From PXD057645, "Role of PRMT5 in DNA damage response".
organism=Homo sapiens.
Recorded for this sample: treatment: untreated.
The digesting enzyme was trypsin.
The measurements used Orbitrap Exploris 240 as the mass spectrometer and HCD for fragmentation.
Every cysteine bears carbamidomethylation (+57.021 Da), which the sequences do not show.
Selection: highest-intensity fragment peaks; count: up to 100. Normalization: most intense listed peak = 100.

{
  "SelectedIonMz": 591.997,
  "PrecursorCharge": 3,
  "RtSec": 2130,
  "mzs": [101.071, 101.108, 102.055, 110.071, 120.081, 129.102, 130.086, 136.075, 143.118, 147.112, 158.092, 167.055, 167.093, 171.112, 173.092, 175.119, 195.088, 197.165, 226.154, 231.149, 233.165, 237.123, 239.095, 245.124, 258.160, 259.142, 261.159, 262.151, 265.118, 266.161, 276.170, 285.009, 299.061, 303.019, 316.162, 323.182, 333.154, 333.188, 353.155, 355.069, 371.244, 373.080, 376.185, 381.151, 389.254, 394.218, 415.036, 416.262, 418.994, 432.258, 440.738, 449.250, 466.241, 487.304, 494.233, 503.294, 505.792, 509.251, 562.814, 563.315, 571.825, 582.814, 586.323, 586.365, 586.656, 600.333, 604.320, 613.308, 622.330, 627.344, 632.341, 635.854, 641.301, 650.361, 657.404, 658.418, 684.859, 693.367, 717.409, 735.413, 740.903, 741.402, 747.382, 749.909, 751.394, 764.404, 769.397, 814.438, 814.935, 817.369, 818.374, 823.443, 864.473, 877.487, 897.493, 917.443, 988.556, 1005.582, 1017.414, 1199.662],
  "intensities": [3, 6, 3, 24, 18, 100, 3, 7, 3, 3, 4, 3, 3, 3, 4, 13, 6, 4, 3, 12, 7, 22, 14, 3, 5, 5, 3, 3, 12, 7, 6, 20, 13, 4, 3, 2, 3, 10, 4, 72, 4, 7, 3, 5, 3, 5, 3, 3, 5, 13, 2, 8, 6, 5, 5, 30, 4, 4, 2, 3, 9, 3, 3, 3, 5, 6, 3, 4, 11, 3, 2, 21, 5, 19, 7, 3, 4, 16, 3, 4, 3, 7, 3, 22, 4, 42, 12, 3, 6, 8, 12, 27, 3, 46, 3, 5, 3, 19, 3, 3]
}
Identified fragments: {"175.12": "y1", "262.15": "y2", "333.19": "y3", "432.26": "y4", "503.29": "y5", "650.36": "y6", "764.40": "y7", "877.49": "y8", "1005.58": "y9", "571.83": "y10^2+", "1199.66": "y11", "600.33": "y11^2+", "635.85": "y12^2+", "693.37": "y13^2+", "749.91": "y14^2+", "823.44": "y15^2+", "276.17": "b2", "389.25": "b3", "632.34": "b6", "769.40": "b7", "897.49": "b8", "449.25": "b8^2+", "505.79": "b9^2+", "562.81": "b10^2+", "158.09": "y1-NH3", "245.12": "y2-NH3", "316.16": "y3-NH3", "747.38": "y7-NH3", "988.56": "y9-NH3", "563.32": "y10-NH3^2+", "684.86": "y13-NH3^2+", "740.90": "y14-H2O^2+", "741.40": "y14-NH3^2+", "814.44": "y15-H2O^2+", "814.94": "y15-NH3^2+", "258.16": "b2-H2O", "259.14": "b2-NH3", "371.24": "b3-H2O", "751.39": "b7-H2O", "440.74": "b8-NH3^2+", "627.34": "b11-H2O^2+", "101.11": "a1", "586.32": "parent-NH3^3+", "143.12": "int AV-CO", "167.09": "int GH-CO", "171.11": "int AV", "195.09": "int GH", "233.17": "int FL-CO", "261.16": "int FL", "266.16": "int HK", "323.18": "int GHK", "333.15": "int NFA", "376.19": "int FLD", "381.15": "int DAGH", "394.22": "int AGHK", "110.07": "H immonium", "120.08": "F immonium", "586.66": "parent-NH3^3+ iso1"}
Best hit: KFLDAGHKLNFAVASR
Est. probability: 0.99
PTMs: none; Molecular formula: C81H128N24O21; Monoisotopic mass: 1772.9686 Da; Share of listed intensity explained: 55%; Bonds covered: 15 of 15; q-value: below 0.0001; Protein: Protein disulfide-isomerase A3 (PDIA3, P30101); Position in protein: 289-304; Observed mass: 1772.969 Da; Order not shown by the fragments: none